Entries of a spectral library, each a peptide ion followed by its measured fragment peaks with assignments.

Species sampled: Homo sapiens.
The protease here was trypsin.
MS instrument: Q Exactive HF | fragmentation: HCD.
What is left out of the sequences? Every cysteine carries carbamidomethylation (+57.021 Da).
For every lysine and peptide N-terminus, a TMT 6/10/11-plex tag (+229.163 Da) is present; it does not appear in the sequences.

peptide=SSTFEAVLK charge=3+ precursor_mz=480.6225
110.0716 11%
120.0810 100% <imm(F)>
132.0809 6%
136.0757 35%
143.1180 5%
159.0917 23%
208.7963 7%
230.1702 44% <whole tag>
230.1766 27%
248.1808 11%
277.1779 6%
317.2023 8% <b1>
343.2528 10%
376.2755 77% <y1>
384.2964 29%
393.2406 7%
400.2748 14%
404.2342 11% <b2>
457.2968 7%
461.2559 6%
477.2868 10% <a3>
487.2713 20% <b3-H2O>
489.3597 79% <y2>
505.2817 42% <b3>
507.2826 13%
513.3603 25%
561.3559 8%
570.3757 18%
588.4282 12% <y3>
612.4285 15%
622.3097 34%
624.3555 15% <a4>
634.3400 7% <b4-H2O>
652.3503 35% <b4>
705.3461 6%
723.3578 7%
753.3977 18% <a5>
781.3926 66% <b5>
824.4370 7% <a6>
852.4299 19% <b6>
Estimated probability: 99%

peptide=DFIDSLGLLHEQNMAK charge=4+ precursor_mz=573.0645
110.0716 100% <imm(H)>
120.0810 14% <imm(F)>
166.0611 8%
173.1285 14%
223.1553 10% <LH-CO internal>
230.1703 48% <whole tag>
234.1236 8%
239.1137 10% <HE-CO internal>
249.0981 10% <HE-H2O internal>
251.1502 22% <LH internal>
267.1086 27% <HE internal>
273.2120 9%
345.1968 60% <b1>
376.2754 83% <y1>
377.1569 8%
380.1927 10% <LHE internal>
393.2607 9%
421.2555 9% <GLLH internal>
447.3125 98% <y2>
464.2705 33% <a2>
492.2653 97% <b2>
509.2102 8% <HEQN internal>
543.7819 12% <y7++>
550.2985 9%
577.3549 12% <a3>
578.3539 23% <y3>
605.3496 37% <b3>
692.3961 19% <y4>
720.3764 95% <b4>
735.3966 7% <b11++>
779.4131 8% <a5>
789.3978 37% <b5-H2O>
803.4274 14% <y5-NH3>
807.4084 43% <b5>
820.4544 20% <y5>
920.4927 7% <b6>
949.4972 22% <y6>
977.5141 29% <b7>
1090.5980 18% <b8>
1203.6825 15% <b9>
Estimated probability: 99%

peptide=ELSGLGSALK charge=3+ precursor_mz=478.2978
110.0716 5%
117.0662 3% <SG-CO internal>
145.0607 4% <SG internal>
157.1336 7%
170.0924 9%
173.1495 3%
175.1190 4%
198.0873 8%
230.1700 30% <whole tag>
230.1764 7%
271.1628 3%
272.1717 7%
331.2176 9% <a1>
331.2539 3%
359.2125 27% <b1>
375.2724 3%
376.2755 82% <y1>
444.3017 4% <a2>
472.2968 17% <b2>
489.3596 56% <y2>
513.3594 4%
531.3344 5% <a3>
541.3187 7% <b3-H2O>
559.3291 26% <b3>
560.3967 15% <y3>
586.3396 3%
588.3559 7% <a4>
598.3398 15% <b4-H2O>
615.3440 4%
616.3503 100% <b4>
626.4437 3%
647.4294 6% <y4>
686.4400 4% <y5-H2O>
701.4394 16% <a5>
704.4498 7% <y5>
729.4343 17% <b5>
786.4556 18% <b6>
845.4927 3% <a7>
855.4770 14% <b7-H2O>
873.4890 5% <b7>
Estimated probability: 99%

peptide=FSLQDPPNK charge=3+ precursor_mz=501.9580
110.0716 4%
116.0710 5%
125.0711 4%
132.0809 5%
159.0918 12%
167.0816 5%
181.0608 6%
185.0921 9%
188.1597 5%
196.0605 5%
212.1030 5% <PN internal>
227.0662 5%
230.1136 6%
230.1703 89% <whole tag>
232.1471 6%
244.0929 5% <QD internal>
285.6760 6% <y3-NH3++>
294.1894 45% <y3++>
327.1663 5%
342.7158 29% <y4++>
349.2437 16% <a1>
376.2758 43% <y1>
377.2387 34% <b1>
436.2759 16% <a2>
446.2601 17% <b2-H2O>
461.2468 8%
464.2708 83% <b2>
473.2924 13% <y2-NH3>
490.3187 63% <y2>
549.3602 21% <a3>
559.3444 8% <b3-H2O>
570.3448 5% <y3-NH3>
577.3552 36% <b3>
587.3717 100% <y3>
594.3816 15%
677.4185 7% <a4>
684.4243 21% <y4>
705.4130 16% <b4>
748.4554 5%
820.4402 45% <b5>
Estimated probability: 99%

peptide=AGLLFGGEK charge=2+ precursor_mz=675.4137
110.0716 8%
120.0810 7% <imm(F)>
136.0758 4%
158.0924 4%
173.1497 4%
175.1189 7%
176.1595 6%
186.1528 4%
188.1597 11%
208.4850 10%
229.1667 3%
230.1703 100% <whole tag>
230.1763 8%
248.1806 9%
273.2123 13% <a1>
301.2073 17% <b1>
301.2437 6%
329.2385 5%
330.2340 4% <a2>
358.2286 31% <b2>
376.2758 27% <y1>
443.3178 28% <a3>
471.3128 48% <b3>
505.3185 3% <y2>
556.4018 8% <a4>
562.3392 7% <y3>
584.3973 23% <b4>
619.3611 23% <y4>
703.4699 5% <a5>
731.4649 9% <b5>
766.4297 23% <y5>
788.4869 5% <b6>
879.5132 12% <y6>
946.5548 3% <a8>
974.5494 4% <b8>
1049.6189 8% <y8>
1120.6566 4%
1191.7006 7%
1192.6956 17%
1195.7087 7%
Estimated probability: 99%